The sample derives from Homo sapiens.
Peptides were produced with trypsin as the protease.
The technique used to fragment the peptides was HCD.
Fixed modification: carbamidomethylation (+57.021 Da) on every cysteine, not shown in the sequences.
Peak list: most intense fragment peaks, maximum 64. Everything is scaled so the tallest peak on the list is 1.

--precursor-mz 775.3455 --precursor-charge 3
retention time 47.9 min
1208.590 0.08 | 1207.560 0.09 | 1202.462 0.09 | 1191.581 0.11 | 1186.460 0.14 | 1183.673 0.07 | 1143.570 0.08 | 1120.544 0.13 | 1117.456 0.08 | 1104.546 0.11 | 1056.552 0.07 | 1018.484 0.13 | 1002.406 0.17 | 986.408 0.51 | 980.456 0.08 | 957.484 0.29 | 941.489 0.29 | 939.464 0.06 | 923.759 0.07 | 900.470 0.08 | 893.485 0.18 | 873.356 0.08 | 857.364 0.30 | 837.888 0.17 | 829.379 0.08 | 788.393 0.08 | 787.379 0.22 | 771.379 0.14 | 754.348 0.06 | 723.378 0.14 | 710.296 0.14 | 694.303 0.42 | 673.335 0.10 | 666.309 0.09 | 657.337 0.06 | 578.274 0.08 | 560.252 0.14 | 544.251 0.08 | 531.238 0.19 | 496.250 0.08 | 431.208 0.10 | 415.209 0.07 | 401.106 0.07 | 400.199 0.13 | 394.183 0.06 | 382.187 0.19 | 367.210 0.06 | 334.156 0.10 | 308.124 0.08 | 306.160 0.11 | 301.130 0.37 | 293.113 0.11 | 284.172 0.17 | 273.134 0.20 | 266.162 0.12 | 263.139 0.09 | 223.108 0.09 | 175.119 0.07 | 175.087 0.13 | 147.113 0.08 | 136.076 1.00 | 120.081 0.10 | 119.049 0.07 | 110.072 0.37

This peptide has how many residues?
A total of 18 residues.

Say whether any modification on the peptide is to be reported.
Yes. To be listed: oxidation on M16.

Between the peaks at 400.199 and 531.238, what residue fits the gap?
Gap: 131.039 | Match: methionine (M) | Residue mass: 131.040

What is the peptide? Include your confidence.
1) HYVMYYEMSYGLNIEM(ox)HK (98%)

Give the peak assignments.
mz,ion
110.07,Imm-H
136.08,Imm-Y
147.11,y1
263.14,int(YV)
266.16,y2-H2O
273.13,a2
284.17,y2
293.11,int(YE)
301.13,b2
308.12,int(SYG)
367.21,y3-CH4SO
382.19,b3-H2O
394.18,int(YVM)
400.20,b3
431.21,y3
496.25,y4-CH4SO
531.24,b4
560.25,y4
666.31,a5
673.34,y5
694.30,b5
723.38,y6-CH4SO
787.38,y6
857.36,b6
893.49,y8-CH4SO
900.47,y7
939.46,y8-H2O
957.48,y8
986.41,b7
1056.55,y9-CH4SO
1117.46,b8
1120.54,y9
1186.46,b9-H2O

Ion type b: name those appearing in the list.
b2, b3, b4, b5, b6, b7 and b8.

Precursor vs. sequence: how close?
Calculation gives m/z 775.3443, hence an error of +1.5 ppm.